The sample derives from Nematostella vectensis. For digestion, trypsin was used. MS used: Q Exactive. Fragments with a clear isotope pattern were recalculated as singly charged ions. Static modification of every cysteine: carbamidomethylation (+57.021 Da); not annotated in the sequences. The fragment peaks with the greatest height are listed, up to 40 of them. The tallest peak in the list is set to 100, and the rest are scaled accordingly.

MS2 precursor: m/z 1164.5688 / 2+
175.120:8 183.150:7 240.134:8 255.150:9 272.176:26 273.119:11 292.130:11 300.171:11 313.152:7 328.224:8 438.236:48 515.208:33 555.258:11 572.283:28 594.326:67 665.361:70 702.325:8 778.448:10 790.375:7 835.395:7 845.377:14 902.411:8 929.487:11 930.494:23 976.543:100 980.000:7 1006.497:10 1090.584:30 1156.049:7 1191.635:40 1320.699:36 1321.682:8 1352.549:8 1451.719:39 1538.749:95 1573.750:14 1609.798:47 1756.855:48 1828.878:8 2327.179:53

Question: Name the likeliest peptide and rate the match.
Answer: WLSNAFASMETNPTLAGVYQK [high]

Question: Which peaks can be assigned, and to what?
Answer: a2 (272.18); int. SNA (273.12); int. YQ (292.13); b2 (300.17); int. TNP (313.15); y3 (438.24); b5-NH3 (555.26); b5 (572.28); y5 (594.33); y6 (665.36); b6-NH3 (702.33); y7 (778.45); y9 (976.54); y10 (1090.58); prec-NH3²⁺ (1156.05); y11 (1191.64); y12 (1320.70); y13 (1451.72); y14 (1538.75); y15 (1609.80); y16 (1756.86)